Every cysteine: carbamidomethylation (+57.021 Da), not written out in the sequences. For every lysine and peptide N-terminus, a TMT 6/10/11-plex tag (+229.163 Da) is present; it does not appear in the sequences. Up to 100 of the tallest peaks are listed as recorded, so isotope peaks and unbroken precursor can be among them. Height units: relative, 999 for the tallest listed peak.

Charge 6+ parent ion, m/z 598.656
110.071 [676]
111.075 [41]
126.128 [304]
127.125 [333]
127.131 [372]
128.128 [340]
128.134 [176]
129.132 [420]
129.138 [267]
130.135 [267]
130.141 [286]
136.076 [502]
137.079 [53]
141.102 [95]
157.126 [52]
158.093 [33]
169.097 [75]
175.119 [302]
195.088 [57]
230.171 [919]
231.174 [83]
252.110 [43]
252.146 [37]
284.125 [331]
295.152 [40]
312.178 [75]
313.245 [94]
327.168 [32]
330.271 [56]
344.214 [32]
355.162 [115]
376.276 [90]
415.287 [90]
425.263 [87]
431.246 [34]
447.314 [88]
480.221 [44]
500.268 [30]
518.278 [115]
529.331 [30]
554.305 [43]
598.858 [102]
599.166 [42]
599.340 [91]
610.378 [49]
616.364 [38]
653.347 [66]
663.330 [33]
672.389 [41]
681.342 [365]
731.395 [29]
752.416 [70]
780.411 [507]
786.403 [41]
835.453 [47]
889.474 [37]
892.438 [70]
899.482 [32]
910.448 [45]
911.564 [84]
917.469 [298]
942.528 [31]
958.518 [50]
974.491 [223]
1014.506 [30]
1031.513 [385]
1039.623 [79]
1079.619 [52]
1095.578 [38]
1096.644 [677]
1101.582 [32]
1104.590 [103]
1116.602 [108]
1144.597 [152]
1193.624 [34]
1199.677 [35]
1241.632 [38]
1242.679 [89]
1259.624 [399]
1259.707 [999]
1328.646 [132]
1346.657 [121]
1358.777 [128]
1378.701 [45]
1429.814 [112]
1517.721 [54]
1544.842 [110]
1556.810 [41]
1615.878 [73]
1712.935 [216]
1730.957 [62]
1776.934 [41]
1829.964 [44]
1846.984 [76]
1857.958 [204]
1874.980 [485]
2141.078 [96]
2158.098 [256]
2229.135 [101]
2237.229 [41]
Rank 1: NSSYVHGGLDSNGKPADAVYGQKEIHR
Probability correct: 99%
Mods: only the fixed ones
Chemical formula: C148[13C]12H251N42[15N]3O48
Calculated mass: 3585.8897 Da
Bonds covered: 25 of 26
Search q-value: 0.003
Source protein: Ras GTPase-activating protein-binding protein 1 (G3BP1, Q13283)
Position in protein: 37-63
Neutral mass: 3585.892 Da
Peak assignments:
m/z 110.07: imm. H
m/z 111.08: imm. H+i
m/z 126.13: reporter
m/z 127.13: reporter
m/z 127.13: reporter
m/z 128.13: reporter
m/z 128.13: reporter
m/z 129.13: reporter
m/z 129.14: reporter
m/z 130.14: reporter
m/z 130.14: reporter
m/z 136.08: imm. Y
m/z 137.08: imm. Y+i
m/z 141.10: int(PA-CO)
m/z 158.09: y1-NH3
m/z 169.10: int(PA)
m/z 175.12: y1
m/z 195.09: int(HG)
m/z 230.17: cleaved tag
m/z 231.17: cleaved tag+i
m/z 252.11: int(HGG)
m/z 284.13: int(PAD)
m/z 295.15: y2-NH3
m/z 312.18: y2
m/z 344.21: b1
m/z 355.16: int(PADA)
m/z 415.29: int(GK)
m/z 425.26: y3
m/z 431.25: b2
m/z 500.27: b3-H2O
m/z 518.28: b3
m/z 529.33: int(NGK)
m/z 554.31: y4
m/z 616.36: int(SNGK)
m/z 653.35: a4
m/z 663.33: b4-H2O
m/z 672.39: int(GQKE)
m/z 681.34: b4
m/z 752.42: a5
m/z 780.41: b5
m/z 889.47: a6
m/z 911.56: y5
m/z 917.47: b6
m/z 974.49: b7
m/z 1031.51: b8
m/z 1039.62: y6
m/z 1079.62: y7-NH3
m/z 1096.64: y7
m/z 1116.60: a9
m/z 1144.60: b9
m/z 1242.68: y8-NH3
m/z 1259.62: b10
m/z 1259.71: y8
m/z 1328.65: b11-H2O
m/z 1346.66: b11
m/z 1358.78: y9
m/z 1429.81: y10
m/z 1517.72: b13
m/z 1544.84: y11
m/z 1615.88: y12
m/z 1712.94: y13
m/z 1846.98: a14
m/z 1857.96: b14-NH3
m/z 1874.98: b14
m/z 2141.08: b17-NH3
m/z 2158.10: b17
m/z 2229.14: b18

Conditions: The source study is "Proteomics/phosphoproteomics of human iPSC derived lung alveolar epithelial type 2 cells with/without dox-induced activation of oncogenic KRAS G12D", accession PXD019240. The sample was prepared from Homo sapiens. Sample details: strain: iPSC line with NKX2-1 GFP and SFTPC tdTomato reporters; material: iPSC-derived alveolar epithelial type 2 cells; genotype: doxycycline-inducible KRAS G12D in AAVS1; extract: whole proteome; tmt mix: doxycycline vs vehicle. Proteins were subjected to digestion with trypsin. Instrument = Q Exactive HF-X. Processing: isotope clusters collapsed and converted to charge 1; other peaks left as measured.